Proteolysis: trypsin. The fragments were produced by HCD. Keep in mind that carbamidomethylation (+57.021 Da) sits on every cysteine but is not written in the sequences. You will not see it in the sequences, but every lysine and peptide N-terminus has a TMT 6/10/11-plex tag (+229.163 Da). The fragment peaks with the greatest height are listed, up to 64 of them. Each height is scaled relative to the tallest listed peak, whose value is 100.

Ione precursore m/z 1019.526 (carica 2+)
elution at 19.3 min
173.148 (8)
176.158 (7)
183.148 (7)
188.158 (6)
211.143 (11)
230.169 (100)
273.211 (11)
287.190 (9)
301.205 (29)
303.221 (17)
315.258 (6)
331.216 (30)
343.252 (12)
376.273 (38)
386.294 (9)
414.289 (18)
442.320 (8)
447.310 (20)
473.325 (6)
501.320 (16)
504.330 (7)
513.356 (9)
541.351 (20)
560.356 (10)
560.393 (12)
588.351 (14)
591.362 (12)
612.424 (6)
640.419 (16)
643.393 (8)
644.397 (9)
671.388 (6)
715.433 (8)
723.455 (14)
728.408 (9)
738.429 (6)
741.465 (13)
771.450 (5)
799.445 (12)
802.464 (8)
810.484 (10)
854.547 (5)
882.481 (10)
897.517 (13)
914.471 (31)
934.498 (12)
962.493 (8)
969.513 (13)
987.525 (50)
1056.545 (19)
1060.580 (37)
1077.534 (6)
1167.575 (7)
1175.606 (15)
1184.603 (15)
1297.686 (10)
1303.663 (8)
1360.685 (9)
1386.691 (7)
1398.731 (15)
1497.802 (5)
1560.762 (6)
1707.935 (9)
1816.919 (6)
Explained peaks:
* 376.27 = y1 +K
* 447.31 = y2 +A
* 560.39 = y3 +L
* 723.46 = y4 +Y
* 810.48 = y5 +S
* 897.52 = y6 +S
* 1060.58 = y7 +Y
* 1175.61 = y8 +N[+0.9840]
* 1303.66 = y10 +GA
* 301.21 = b1 +A
* 414.29 = b2 +L
* 501.32 = b3 +S
* 588.35 = b4 +S
* 1386.69 = y11-CH4SO
* 1560.76 = y13-CH4SO
* 671.39 = b5-CH4SO
* 728.41 = b6-CH4SO
* 799.45 = b7-CH4SO
* 914.47 = b8-CH4SO
* 1077.53 = b9-CH4SO
* 273.21 = a1
* 386.29 = a2
* 473.33 = a3
* 560.36 = a4
* 987.53 = p-CH4SO²⁺
* 230.17 = cleaved tag
Ranked matches:
1. ALSSM[+15.9949]GAN[+0.9840]YSSYLAK, high, 99%
Modified residues: oxidation on M5 and deamidation on N8; Chemical formula: C84[13C]8H146N18[15N]2O29S; Theoretical neutral mass: 2037.0494 Da; Intensity explained: 57%; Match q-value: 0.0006; Stretches of unproven order: G6-A7